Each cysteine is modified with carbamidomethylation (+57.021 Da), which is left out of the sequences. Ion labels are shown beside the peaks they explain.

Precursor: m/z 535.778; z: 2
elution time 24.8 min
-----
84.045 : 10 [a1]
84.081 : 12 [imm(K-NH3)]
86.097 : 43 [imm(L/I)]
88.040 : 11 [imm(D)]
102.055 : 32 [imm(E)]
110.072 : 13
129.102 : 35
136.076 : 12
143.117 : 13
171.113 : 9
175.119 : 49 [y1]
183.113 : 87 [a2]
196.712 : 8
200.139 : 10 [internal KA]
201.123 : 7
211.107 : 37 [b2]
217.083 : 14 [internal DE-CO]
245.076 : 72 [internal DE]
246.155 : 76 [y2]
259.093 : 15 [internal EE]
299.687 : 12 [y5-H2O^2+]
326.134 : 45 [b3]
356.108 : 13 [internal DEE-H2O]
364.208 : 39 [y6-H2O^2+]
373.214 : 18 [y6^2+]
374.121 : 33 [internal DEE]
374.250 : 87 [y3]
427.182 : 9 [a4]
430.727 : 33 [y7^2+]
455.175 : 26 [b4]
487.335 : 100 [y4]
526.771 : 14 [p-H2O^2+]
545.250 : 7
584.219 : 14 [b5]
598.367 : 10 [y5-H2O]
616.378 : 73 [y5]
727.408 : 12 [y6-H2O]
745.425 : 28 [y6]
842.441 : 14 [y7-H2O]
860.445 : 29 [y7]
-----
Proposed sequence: [Gln->pyro-Glu]-QVDEELKAR (99%)
Formula: C45H75N13O17 | Theoretical neutral mass: 1069.5404 Da | Bonds covered: 7 of 8 | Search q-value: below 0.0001 | Species: Sordaria macrospora

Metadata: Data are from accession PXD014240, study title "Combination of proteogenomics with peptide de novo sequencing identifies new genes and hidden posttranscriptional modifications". The biological material was derived from Sordaria macrospora. Recorded for this sample: strain: R19027 (wild type); genotype: wild type; genome: PRJNA391581; material: mycelium; time: 7 days; medium: BMM liquid medium; method: trypsin digestion, pH 8. Proteins were digested with trypsin.